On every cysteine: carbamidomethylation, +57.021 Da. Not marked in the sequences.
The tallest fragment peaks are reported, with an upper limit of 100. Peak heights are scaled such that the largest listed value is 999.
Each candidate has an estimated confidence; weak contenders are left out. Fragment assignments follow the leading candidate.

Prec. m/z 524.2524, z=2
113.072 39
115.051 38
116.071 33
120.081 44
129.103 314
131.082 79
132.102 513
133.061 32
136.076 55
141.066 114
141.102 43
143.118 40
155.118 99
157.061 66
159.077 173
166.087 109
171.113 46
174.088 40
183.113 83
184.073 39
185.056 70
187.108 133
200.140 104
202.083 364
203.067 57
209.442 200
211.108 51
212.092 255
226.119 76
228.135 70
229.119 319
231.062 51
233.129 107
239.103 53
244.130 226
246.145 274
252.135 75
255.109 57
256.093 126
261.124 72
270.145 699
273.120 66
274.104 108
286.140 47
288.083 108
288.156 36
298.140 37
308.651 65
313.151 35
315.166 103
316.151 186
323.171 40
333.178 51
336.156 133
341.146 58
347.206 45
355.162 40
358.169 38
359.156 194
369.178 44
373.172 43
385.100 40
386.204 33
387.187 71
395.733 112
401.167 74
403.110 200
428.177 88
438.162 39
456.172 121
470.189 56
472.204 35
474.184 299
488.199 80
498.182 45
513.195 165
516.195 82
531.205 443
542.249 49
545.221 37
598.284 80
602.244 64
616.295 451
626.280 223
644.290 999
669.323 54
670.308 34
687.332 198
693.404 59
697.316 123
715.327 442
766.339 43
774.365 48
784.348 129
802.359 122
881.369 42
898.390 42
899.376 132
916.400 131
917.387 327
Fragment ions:
132.10	y1 +L
246.15	y2 +N
333.18	y3 +S
244.13	b2 +KD
359.16	b3 +D
474.18	b4 +D
531.21	b5 +G
644.29	b6 +I
715.33	b7 +A
358.17	b7++
802.36	b8 +S
916.40	b9 +N
228.14	y2-H2O
229.12	y2-NH3
315.17	y3-H2O
316.15	y3-NH3
386.20	y4-H2O
387.19	y4-NH3
226.12	b2-H2O
341.15	b3-H2O
456.17	b4-H2O
513.20	b5-H2O
626.28	b6-H2O
697.32	b7-H2O
784.35	b8-H2O
898.39	b9-H2O
899.38	b9-NH3
616.30	a6
687.33	a7
774.37	a8
131.08	internal-AS-CO
141.07	internal-AS-H2O
143.12	internal-GI-CO
159.08	internal-AS
171.11	internal-GI
174.09	internal-SN-CO
184.07	internal-SN-H2O
202.08	internal-SN
203.07	internal-DD-CO
231.06	internal-DD
255.11	internal-ASN-H2O
273.12	internal-ASN
286.14	internal-DGI
288.08	internal-DDG
401.17	internal-DDGI
403.11	internal-DDDG
Call: KDDDGIASNL (high, 99%)
Mods: none
Molecular formula: C42H70N12O19
Mass error: +2.1 ppm
Observed mass: 1046.490 Da
Order taken from the database: K1-D2

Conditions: Sample species: Macrostomum lignano. Sample conditions: strain: DV1; material: tail tissue; extract: deglycosylated. Proteins were digested with Lys-N. Run on Q Exactive, fragmented with HCD.